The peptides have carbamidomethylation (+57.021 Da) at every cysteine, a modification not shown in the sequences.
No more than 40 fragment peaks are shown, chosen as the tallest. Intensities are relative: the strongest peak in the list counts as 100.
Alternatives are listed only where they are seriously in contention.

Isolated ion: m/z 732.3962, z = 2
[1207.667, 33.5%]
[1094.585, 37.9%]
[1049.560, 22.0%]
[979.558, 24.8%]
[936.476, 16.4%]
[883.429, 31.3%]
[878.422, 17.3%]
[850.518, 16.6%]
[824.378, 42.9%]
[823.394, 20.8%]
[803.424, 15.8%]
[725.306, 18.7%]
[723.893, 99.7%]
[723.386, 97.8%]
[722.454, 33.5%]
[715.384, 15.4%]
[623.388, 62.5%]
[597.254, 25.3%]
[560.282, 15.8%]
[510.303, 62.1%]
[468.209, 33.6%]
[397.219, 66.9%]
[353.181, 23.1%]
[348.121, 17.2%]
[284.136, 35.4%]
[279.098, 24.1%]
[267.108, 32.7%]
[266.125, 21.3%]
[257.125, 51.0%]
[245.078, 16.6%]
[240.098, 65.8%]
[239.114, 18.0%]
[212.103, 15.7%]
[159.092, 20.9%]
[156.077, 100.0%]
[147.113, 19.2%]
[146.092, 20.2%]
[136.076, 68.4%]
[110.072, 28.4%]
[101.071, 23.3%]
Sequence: QQLDEQVLLLQH [99%]
Calculated monoisotopic mass: 1462.7780 Da; Bond coverage: 10 of 11; Neutral mass: 1462.778 Da; Specificity: one end was not made by the enzyme
Assigned peaks: y1 156.077, precursor-18^2+ M+1 723.893, precursor-18^2+ 723.386, y3 397.219, b2-17 240.098, y5 623.388, y4 510.303, b2 257.125, b7-17 824.378, y9 1094.585, y2 284.136, b4-17 468.209, y10 1207.667, y6 722.454, y2-17 267.108, imm H 110.072, b5-17 597.254, y8 979.558, a1 101.071, b3-17 353.181, b9-18 1049.560, y2-18 266.125, b7-18 823.394, b6-17 725.306, b2-18 239.114, internal DE 245.078, y7 850.518, b8-18 936.476

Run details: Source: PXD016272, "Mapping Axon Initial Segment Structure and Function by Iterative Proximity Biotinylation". The sample under study is from Rattus norvegicus. Conditions of this sample: strain: Sprague-Dawley; material: primary hippocampal neurons; extract: streptavidin pull-down of biotinylated proteins. The digestion used trypsin. For these spectra the fragmentation method was HCD.